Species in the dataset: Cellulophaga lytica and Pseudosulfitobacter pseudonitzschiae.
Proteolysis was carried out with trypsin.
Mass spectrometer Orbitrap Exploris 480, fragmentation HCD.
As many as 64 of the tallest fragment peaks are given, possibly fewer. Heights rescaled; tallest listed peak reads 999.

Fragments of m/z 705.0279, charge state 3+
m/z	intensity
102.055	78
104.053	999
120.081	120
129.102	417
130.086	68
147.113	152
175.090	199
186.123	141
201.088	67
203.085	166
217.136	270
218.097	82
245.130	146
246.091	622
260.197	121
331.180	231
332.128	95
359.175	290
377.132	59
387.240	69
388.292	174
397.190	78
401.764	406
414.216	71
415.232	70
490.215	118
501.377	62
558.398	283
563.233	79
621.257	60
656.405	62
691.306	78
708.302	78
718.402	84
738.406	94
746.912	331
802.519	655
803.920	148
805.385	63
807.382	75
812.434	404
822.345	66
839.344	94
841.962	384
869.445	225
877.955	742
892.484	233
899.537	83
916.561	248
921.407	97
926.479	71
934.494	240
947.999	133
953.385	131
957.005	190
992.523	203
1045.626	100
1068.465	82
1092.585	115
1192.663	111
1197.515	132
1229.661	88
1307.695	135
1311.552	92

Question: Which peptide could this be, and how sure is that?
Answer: GGMIMMGKDFENPFGIKLK (99%)

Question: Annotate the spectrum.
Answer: 147.113 -> y1, 260.197 -> y2, 388.292 -> y3, 501.377 -> y4, 558.398 -> y5, 802.519 -> y7, 401.764 -> y7++, 916.561 -> y8, 1192.663 -> y10, 1307.695 -> y11, 718.402 -> y12++, 746.912 -> y13++, 812.434 -> y14++, 877.955 -> y15++, 934.494 -> y16++, 246.091 -> b3, 359.175 -> b4, 490.215 -> b5, 621.257 -> b6, 921.407 -> b9, 1068.465 -> b10, 1197.515 -> b11, 1311.552 -> b12, 129.102 -> y1-H2O, 130.086 -> y1-NH3, 899.537 -> y8-NH3, 738.406 -> y13-NH3++, 803.920 -> y14-NH3++, 869.445 -> y15-NH3++, 218.097 -> a3, 331.180 -> a4, 186.123 -> internal GK, 217.136 -> internal MI-CO, 245.130 -> internal MI, 415.232 -> internal PFGI, 102.055 -> immonium E, 104.053 -> immonium M, 120.081 -> immonium F

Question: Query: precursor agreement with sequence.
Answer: The m/z should be 705.0263 in theory, so the error is +2.3 ppm.

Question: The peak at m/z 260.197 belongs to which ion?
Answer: The ion y2 accounts for m/z 260.197: the last 2 residues (LK), charge 1+.

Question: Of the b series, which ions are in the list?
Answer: b3, b4, b5, b6, b9, b10, b11 and b12.